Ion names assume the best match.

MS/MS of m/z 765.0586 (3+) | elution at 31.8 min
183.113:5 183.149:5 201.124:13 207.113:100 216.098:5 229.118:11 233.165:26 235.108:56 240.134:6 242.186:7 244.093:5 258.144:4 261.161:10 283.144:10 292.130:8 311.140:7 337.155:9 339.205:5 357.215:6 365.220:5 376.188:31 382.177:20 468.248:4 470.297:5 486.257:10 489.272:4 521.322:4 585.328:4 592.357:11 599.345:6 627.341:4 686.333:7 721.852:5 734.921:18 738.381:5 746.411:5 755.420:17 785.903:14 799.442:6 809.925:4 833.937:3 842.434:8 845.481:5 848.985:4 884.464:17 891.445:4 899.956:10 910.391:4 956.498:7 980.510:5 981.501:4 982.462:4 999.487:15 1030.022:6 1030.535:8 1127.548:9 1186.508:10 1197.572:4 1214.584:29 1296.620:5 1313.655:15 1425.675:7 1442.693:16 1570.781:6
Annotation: y3 at 365.220 | y3++ at 183.113 | y4 at 521.322 | y4++ at 261.161 | y5 at 592.357 | y6 at 755.420 | y7 at 884.464 | y8 at 999.487 | y9 at 1127.548 | y10 at 1214.584 | y11 at 1313.655 | y12 at 1442.693 | y12++ at 721.852 | y13 at 1570.781 | y13++ at 785.903 | y14++ at 842.434 | y15++ at 899.956 | y16++ at 956.498 | y17++ at 1030.022 | b2 at 235.108 | b3 at 382.177 | b8 at 980.510 | y2-NH3 at 201.124 | y8-NH3 at 982.462 | y11-NH3 at 1296.620 | y12-NH3 at 1425.675 | y14-NH3++ at 833.937 | y15-NH3++ at 891.445 | a2 at 207.113 | int. SQ at 216.098 | int. ID at 229.118 | int. KE-H2O at 240.134 | int. LK at 242.186 | int. QD at 244.093 | int. KE at 258.144 | int. YF-CO at 283.144 | int. YF at 311.140 | int. DLK at 357.215 | int. FID at 376.188 | int. IDLK at 470.297 | int. DLKE at 486.257 | int. FIDL at 489.272
Interpretation: AYFIDLKEVSQDEYARFAK, probability 0.99
Modifications: none | Chemical formula: C106H157N25O32 | Monoisotopic mass: 2292.1426 Da | Error: +4.9 ppm | Cleavages seen: 15 of 18 | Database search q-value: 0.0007

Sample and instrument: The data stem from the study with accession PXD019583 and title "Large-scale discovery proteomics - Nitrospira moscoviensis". The sample is from Nitrospira moscoviensis. Sample conditions: strain: M-1; genome: NZ_CP011801.1; material: cells; medium: NOB mineral salts medium with nitrite; setting: membrane bioreactor, steady state; extract: membrane protein fraction (DDM solubilised). Digest: trypsin. MS/MS acquired on Q Exactive.